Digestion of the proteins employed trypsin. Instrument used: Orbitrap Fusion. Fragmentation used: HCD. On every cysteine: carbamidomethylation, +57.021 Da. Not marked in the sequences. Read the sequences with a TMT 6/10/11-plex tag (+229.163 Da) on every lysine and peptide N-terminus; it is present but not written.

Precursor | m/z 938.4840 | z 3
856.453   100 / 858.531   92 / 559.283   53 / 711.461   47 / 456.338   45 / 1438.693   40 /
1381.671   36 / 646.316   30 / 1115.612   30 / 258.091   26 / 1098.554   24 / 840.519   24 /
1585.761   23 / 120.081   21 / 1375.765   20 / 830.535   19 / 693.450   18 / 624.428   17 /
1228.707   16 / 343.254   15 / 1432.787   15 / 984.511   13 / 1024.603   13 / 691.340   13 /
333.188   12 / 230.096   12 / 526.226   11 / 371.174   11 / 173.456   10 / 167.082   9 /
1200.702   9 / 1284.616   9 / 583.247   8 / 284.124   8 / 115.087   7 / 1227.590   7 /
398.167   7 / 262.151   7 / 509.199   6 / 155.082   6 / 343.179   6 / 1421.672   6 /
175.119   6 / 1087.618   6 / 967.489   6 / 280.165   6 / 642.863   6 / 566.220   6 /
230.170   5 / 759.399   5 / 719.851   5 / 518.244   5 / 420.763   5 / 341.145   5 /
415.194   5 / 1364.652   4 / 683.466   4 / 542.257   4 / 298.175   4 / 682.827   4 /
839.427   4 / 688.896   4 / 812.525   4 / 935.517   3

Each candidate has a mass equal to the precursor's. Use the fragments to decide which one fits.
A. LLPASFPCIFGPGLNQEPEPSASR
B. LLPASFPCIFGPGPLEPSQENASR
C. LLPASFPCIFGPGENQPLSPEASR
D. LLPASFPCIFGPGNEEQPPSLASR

Answer: C
How many b and y ions does each candidate match? 20 for A, 19 for B, 25 for C and 20 for D.

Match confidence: 99%
Assigned peaks:
F immonium 120.081
internal GP 155.082
y_1 175.119
internal PC-CO 230.096
intact tag 230.170
internal PC 258.091
y_2 262.151
internal PLS-H2O 280.165
internal PGE 284.124
internal PLS 298.175
y_3 333.188
internal GPGE 341.145
b_1 343.254
internal PCI 371.174
internal PGEN 398.167
b_2 456.338
internal FPCI 518.244
internal PGENQ 526.226
y_5-NH3 542.257
y_5 559.283
b_4 624.428
y_6 646.316
y_13-NH3^2 682.827
a_5 683.466
y_13^2 691.340
b_5-H2O 693.450
b_5 711.461
y_14^2 719.851
y_7 759.399
a_6 830.535
y_8-NH3 839.427
b_6-H2O 840.519
y_8 856.453
b_6 858.531
y_9-NH3 967.489
y_9 984.511
a_8 1087.618
y_10 1098.554
b_8 1115.612
a_9 1200.702
y_11 1227.590
b_9 1228.707
y_12 1284.616
y_13-NH3 1364.652
b_10 1375.765
y_13 1381.671
y_14-NH3 1421.672
b_11 1432.787
y_14 1438.693
y_15 1585.761